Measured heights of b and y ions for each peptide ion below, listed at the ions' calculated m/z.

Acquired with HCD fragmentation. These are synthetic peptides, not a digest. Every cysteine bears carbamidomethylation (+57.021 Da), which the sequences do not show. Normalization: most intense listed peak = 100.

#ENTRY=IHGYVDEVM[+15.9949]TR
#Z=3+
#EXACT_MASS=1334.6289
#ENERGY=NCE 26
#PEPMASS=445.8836
peak_mz, RelativeIntensity, Ion
175.119, 6, y1
212.105, 2, y3^2
251.150, 22, b2
261.639, 13, y4^2
276.167, 22, y2
285.655, 2, b5^2
308.172, 12, b3
343.169, 5, b6^2
407.690, 3, b7^2
423.202, 100, y3
457.224, 5, b8^2
471.235, 31, b4
522.270, 44, y4
570.303, 27, b5
651.313, 19, y5
685.330, 28, b6
766.340, 12, y6
814.373, 44, b7
913.441, 3, b8
END

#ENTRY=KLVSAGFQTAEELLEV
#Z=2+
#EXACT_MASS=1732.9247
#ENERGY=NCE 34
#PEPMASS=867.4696
peak_mz, RelativeIntensity, Ion
118.086, 13, y1
242.186, 11, b2
247.129, 21, y2
341.255, 35, b3
360.213, 13, y3
416.240, 3, b8^2
428.287, 10, b4
466.764, 17, b9^2
499.324, 27, b5
502.282, 14, b10^2
556.345, 11, b6
566.803, 31, b11^2
631.325, 46, b12^2
687.867, 7, b13^2
703.414, 30, b7
831.472, 41, b8
932.520, 30, b9
1003.557, 45, b10
1132.600, 48, b11
1261.642, 100, b12
1374.726, 34, b13
1487.810, 7, b14
END

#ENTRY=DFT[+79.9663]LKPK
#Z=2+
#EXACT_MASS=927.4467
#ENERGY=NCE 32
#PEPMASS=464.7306
peak_mz, RelativeIntensity, Ion
147.113, 17, y1
243.176, 1, y4^2
244.166, 100, y2
263.103, 20, b2
372.261, 32, y3
444.117, 11, b3
485.345, 29, y4
666.359, 8, y5
END

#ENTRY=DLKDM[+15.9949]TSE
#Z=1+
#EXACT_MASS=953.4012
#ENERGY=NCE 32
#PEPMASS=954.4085
peak_mz, RelativeIntensity, Ion
357.213, 31, b3
472.240, 100, b4
483.176, 10, y4
598.202, 13, y5
619.276, 62, b5
720.323, 27, b6
726.297, 53, y6
807.355, 12, b7
839.382, 20, y7
END